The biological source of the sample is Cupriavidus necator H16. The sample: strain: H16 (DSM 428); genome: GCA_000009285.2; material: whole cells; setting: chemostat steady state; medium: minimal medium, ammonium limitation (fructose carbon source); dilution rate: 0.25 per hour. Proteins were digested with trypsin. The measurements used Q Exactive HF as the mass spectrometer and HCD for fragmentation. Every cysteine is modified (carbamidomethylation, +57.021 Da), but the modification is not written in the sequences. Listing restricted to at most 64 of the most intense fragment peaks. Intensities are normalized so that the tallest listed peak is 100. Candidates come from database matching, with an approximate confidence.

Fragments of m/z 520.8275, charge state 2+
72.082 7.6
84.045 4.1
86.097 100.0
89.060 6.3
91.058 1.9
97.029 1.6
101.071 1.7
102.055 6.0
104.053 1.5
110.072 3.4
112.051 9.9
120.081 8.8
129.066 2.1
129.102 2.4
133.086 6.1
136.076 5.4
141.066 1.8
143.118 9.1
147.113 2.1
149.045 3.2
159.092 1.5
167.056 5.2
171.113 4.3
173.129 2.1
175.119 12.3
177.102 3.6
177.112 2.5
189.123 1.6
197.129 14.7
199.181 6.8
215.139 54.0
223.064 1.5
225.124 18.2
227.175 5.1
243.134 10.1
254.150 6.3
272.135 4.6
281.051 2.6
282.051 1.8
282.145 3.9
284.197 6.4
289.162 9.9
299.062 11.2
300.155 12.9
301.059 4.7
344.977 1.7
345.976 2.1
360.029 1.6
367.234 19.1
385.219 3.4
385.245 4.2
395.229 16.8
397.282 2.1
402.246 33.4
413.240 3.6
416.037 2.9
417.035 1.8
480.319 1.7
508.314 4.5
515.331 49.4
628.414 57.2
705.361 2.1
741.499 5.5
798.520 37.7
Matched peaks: imm(E-18) (84.045); imm(L/I) (86.097); a1 (102.055); internal LG-28 (143.118); internal LG (171.113); y1 (175.119); internal LL-28 (199.181); a2 (215.139); b2-18 (225.124); internal LL (227.175); b2 (243.134); y2-17 (272.135); b3-18 (282.145); internal LGL (284.197); y2 (289.162); b3 (300.155); y3-17 (385.219); a4 (385.245); b4-18 (395.229); internal LGLL (397.282); y3 (402.246); b4 (413.240); b5-18 (508.314); y4 (515.331); y5 (628.414); y6 (741.499); y7 (798.520)
Ranking:
* ELGLLILNR	99%
Monoisotopic mass: 1039.6390 Da | Bond coverage: 7 of 8 | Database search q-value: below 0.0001 | Protein match: ATPase (PHG370, Q7WWX2) | Measured neutral mass: 1039.640 Da | Residues the ladder does not order: E1-L2